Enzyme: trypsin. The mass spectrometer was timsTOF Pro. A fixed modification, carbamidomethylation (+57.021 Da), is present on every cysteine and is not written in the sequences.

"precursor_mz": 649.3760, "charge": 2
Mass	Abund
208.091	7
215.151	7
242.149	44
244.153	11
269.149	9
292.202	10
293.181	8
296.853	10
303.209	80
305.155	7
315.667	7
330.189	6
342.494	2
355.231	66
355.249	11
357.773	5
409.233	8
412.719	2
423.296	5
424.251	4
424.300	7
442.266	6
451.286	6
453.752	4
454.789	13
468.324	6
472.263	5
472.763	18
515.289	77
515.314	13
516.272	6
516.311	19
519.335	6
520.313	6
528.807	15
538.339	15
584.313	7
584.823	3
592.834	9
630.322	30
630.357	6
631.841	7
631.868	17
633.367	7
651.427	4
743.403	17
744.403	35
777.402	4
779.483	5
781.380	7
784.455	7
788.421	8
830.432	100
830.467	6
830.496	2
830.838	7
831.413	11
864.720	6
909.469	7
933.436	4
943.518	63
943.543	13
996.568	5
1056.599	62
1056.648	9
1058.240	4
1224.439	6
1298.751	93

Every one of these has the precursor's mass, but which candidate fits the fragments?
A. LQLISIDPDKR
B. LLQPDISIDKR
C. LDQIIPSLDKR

Option: A; peptide: LQLISIDPDKR.

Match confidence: almost certain
Ions assigned: b2 at 242.149; y2 at 303.209; y5^2 at 315.667; b3 at 355.231; internal-QLIS at 442.266; b4-17 at 451.286; b4 at 468.324; y8^2 at 472.263; y4 at 515.289; y9^2 at 528.807; y10-17^2 at 584.313; y10^2 at 592.834; y5 at 630.322; y6 at 743.403; y7 at 830.432; y8 at 943.518; y9 at 1056.599